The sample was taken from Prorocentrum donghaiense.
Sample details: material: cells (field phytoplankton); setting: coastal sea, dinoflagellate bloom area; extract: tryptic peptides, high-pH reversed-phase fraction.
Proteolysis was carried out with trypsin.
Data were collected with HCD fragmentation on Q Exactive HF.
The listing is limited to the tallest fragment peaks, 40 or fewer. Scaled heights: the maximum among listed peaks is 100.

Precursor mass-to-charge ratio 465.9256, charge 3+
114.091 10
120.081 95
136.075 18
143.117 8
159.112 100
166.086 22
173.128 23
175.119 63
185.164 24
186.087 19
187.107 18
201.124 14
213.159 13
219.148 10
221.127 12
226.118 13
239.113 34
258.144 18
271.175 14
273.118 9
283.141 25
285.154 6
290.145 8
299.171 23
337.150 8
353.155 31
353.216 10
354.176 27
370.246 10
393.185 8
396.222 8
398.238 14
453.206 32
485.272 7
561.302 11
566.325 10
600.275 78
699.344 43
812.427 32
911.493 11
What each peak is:
| m/z | ion |
|---|---|
| 175.119 | y1 +R |
| 290.145 | y2 +D |
| 453.206 | y3 +Y |
| 600.275 | y4 +F |
| 699.344 | y5 +V |
| 812.427 | y6 +L |
| 911.493 | y7 +V |
| 187.107 | b2 +SV |
| 485.272 | b6 |
| 273.118 | y2-NH3 |
| 226.118 | b3-H2O |
| 283.141 | b4-H2O |
| 354.176 | b5-H2O |
| 566.325 | b7-H2O |
| 159.112 | a2 |
| 185.164 | internal LV-CO |
| 186.087 | internal GGA |
| 213.159 | internal LV |
| 285.154 | internal VGGA |
| 299.171 | internal GGAL |
| 120.081 | imm F |
| 136.075 | imm Y |
Sequence: SVGGALVLVFYDR 99%
Molecular formula: C65H102N16O18
Calculated monoisotopic mass: 1394.7558 Da
Matched intensity: 72%
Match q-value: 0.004
Measured neutral mass: 1394.755 Da